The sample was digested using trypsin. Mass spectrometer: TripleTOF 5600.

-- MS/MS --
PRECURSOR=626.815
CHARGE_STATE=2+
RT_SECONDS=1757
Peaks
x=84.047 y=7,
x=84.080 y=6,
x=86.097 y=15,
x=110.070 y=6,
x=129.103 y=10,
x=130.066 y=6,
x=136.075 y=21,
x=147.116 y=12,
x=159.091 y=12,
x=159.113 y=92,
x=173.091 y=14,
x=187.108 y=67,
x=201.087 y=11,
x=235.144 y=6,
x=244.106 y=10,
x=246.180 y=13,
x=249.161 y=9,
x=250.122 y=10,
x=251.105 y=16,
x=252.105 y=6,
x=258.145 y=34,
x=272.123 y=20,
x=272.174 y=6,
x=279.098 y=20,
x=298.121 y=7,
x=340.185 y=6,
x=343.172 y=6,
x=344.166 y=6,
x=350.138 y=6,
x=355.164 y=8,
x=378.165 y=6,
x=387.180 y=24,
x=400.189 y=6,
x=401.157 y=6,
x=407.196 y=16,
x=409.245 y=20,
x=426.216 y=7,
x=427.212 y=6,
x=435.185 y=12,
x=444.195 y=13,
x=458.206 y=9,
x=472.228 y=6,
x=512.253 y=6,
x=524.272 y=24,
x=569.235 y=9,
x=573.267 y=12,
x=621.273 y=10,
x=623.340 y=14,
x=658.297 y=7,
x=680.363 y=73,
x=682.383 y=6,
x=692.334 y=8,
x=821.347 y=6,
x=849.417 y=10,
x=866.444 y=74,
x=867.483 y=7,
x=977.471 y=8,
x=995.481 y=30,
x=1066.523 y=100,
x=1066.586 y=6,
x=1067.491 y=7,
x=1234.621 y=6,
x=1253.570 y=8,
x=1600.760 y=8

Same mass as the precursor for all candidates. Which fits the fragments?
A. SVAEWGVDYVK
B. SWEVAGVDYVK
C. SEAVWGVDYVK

A = SVAEWGVDYVK.

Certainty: very strong, 99%
Peak identities:
- y2, 246.180
- y3, 409.245
- y4, 524.272
- y5, 623.340
- y6, 680.363
- y7, 866.444
- y8, 995.481
- y9, 1066.523
- b2, 187.108
- b3, 258.145
- b5, 573.267
- y1-H2O, 129.103
- y7-NH3, 849.417
- y8-H2O, 977.471
- a2, 159.113
- internal AE-CO, 173.091
- internal AE, 201.087
- internal WG, 244.106
- internal DY-CO, 251.105
- internal GVD, 272.123
- internal DY, 279.098
- internal WGV, 343.172
- internal VDY, 378.165
- internal GVDY, 435.185
- internal AEWG, 444.195
- internal WGVD, 458.206
- imm E-H2O, 84.047
- imm K-NH3, 84.080
- imm Y, 136.075
- imm W, 159.091
- internal DY-CO M+1, 252.105